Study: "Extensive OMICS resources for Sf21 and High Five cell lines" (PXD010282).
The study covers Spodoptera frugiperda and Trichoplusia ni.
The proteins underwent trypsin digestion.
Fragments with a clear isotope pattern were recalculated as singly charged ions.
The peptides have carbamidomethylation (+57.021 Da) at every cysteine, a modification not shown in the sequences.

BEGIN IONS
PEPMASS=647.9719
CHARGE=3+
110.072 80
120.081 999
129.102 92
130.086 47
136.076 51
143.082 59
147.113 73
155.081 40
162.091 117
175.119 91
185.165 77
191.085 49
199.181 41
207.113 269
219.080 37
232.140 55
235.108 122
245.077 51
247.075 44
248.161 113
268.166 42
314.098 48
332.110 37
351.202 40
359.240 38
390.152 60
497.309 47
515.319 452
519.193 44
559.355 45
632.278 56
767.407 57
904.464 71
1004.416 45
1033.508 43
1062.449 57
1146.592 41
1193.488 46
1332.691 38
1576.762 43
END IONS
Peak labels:
y1: 147.11
y2: 248.16
y5: 515.32
y7: 767.41
y8: 904.46
y9: 1033.51
y10: 1146.59
y12: 1332.69
y14: 1576.76
b2: 235.11
y1-H2O: 129.10
y1-NH3: 130.09
y5-H2O: 497.31
a2: 207.11
internal PG: 155.08
internal SM-CO: 191.09
internal SM: 219.08
internal DE: 245.08
internal MD: 247.08
internal PGL: 268.17
internal DES-H2O: 314.10
internal DES: 332.11
internal HHD: 390.15
internal EHHD: 519.19
imm. H: 110.07
imm. F: 120.08
Peptide: FSMDESVIEHHDPGLTK (prob. 0.99)
Mods: none
Calculated monoisotopic mass: 1940.8938 Da
Mass error: +0.0 ppm
Cleavages seen: 10 of 16
Precursor neutral mass: 1940.894 Da
Order not shown by the fragments: F1-S2, D4-E5, S6-V7, H11-D12, P13-L15